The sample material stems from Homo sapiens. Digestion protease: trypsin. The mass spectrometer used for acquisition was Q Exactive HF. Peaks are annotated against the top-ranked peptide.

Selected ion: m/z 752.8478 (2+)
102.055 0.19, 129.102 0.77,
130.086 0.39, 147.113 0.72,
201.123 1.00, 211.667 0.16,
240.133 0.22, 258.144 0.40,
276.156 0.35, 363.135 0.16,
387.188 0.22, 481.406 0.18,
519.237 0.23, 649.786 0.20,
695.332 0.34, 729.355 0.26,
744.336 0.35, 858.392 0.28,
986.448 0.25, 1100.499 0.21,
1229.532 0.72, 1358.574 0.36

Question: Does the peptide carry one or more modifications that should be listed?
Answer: No modification to report.

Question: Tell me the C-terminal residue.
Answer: Lysine, i.e. K.

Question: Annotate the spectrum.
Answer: 147.113 -> y1 | 276.156 -> y2 | 519.237 -> y4 | 695.332 -> y11²⁺ | 729.355 -> b6 | 858.392 -> b7 | 986.448 -> b8 | 1100.499 -> b9 | 1229.532 -> b10 | 1358.574 -> b11 | 129.102 -> y1-H2O | 130.086 -> y1-NH3 | 258.144 -> y2-H2O | 387.188 -> y3-H2O | 201.123 -> a2 | 744.336 -> parent-NH3²⁺ | 102.055 -> imm. E

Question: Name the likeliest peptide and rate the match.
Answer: DLQTRDEQNEEK 99%

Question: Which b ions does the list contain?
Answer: b6, b7, b8, b9, b10 and b11.

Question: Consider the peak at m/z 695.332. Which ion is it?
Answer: It is y11²⁺ at m/z 695.332: the last 11 residues (LQTRDEQNEEK), charge 2+.

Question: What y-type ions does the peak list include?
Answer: y1, y2, y4 and y11.

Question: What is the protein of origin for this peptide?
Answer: Myosin-10 (MYH10, P35580), residues 1579 to 1590.